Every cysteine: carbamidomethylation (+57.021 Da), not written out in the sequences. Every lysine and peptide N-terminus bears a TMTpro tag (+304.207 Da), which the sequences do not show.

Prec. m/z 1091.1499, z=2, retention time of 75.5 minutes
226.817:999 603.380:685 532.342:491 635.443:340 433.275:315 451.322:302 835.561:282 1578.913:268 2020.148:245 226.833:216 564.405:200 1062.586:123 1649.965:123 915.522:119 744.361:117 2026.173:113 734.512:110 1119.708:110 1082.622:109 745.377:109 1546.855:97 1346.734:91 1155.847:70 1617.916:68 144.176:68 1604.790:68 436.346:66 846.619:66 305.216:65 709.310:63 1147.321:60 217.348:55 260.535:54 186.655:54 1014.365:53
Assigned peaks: 451.322 -> y1; 564.405 -> y2; 635.443 -> y3; 734.512 -> y4; 835.561 -> y5; 1119.708 -> y8; 1578.913 -> y12; 1649.965 -> y13; 433.275 -> b1; 532.342 -> b2; 603.380 -> b3; 915.522 -> b6; 1062.586 -> b7; 1346.734 -> b10; 1546.855 -> b12; 1617.916 -> b13; 1082.622 -> prec-NH3++; 305.216 -> whole tag
Leading candidate: QVAPSQFGQVTVALK
Confidence: firm, 99%
Elemental formula: C87[13C]14H167N21[15N]4O27
Calculated mass: 2180.2814 Da
Precursor mass error: +1.7 ppm
Share of listed intensity explained: 61%
Bond coverage: 10 of 14
Source protein: DUF3108 domain-containing protein (Bd0042, Q6MRN3)
Observed mass: 2180.285 Da
Order not fixed by the main ion series: P4-Q6, G8-V10

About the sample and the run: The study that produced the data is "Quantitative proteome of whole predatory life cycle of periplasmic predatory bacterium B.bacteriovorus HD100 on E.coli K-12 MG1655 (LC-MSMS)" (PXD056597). This one is from Bdellovibrio bacteriovorus HD100. Conditions of this sample: strain: HD100 and K-12 MG1655; material: cell pellet; genotype: wild type; medium: Ca/HEPES buffer. Digestion protease: trypsin. Recorded on Orbitrap Fusion Lumos.